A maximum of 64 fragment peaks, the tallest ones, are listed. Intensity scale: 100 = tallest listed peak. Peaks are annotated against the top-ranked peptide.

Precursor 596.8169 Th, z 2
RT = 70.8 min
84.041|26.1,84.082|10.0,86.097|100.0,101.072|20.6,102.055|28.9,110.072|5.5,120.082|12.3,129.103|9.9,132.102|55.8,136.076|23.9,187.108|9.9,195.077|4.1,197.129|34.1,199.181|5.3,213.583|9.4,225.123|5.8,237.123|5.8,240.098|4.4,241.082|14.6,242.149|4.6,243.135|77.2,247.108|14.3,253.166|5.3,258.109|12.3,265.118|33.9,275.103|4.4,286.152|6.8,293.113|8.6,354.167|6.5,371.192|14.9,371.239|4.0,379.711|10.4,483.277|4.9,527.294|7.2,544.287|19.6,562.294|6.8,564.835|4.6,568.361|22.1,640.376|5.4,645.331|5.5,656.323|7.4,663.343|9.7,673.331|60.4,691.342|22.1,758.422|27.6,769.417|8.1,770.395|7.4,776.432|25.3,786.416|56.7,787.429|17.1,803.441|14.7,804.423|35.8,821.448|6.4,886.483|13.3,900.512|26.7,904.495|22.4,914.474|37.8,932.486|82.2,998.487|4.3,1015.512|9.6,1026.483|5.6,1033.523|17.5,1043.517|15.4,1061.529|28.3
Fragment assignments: immonium L/I at 86.097 | immonium Q at 101.072 | a1 at 102.055 | y1 at 132.102 | immonium Y at 136.076 | int(QE-H2O) at 240.098 | int(IQ) at 242.149 | y2-H2O at 243.135 | int(QE) at 258.109 | a2 at 265.118 | b2-H2O at 275.103 | int(RE) at 286.152 | b2 at 293.113 | y3-H2O at 371.192 | int(REIQ) at 527.294 | b4-H2O at 544.287 | b4 at 562.294 | a5 at 663.343 | b5-H2O at 673.331 | b5 at 691.342 | y6-H2O at 769.417 | y6-NH3 at 770.395 | a6 at 776.432 | b6-H2O at 786.416 | y6 at 787.429 | b6 at 804.423 | y7 at 900.512 | a7 at 904.495 | b7-H2O at 914.474 | b7 at 932.486 | b8-H2O at 1043.517 | b8 at 1061.529
Likeliest peptide: EYLREIQEL (99%)
Monoisotopic mass: 1191.6136 Da
Share of listed intensity explained: 72%
Source protein: Vacuolar protein sorting-associated protein 16 homolog (VPS16, Q9H269)
Residues: 365-373
Precursor neutral mass: 1191.619 Da
Residues whose order the peaks leave open: E1-Y2

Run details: The sample analysed here came from Homo sapiens. Conditions of this sample: extract: MHC class I immunoprecipitated peptides. Protease digestion: not performed. Instrument: orbitrap.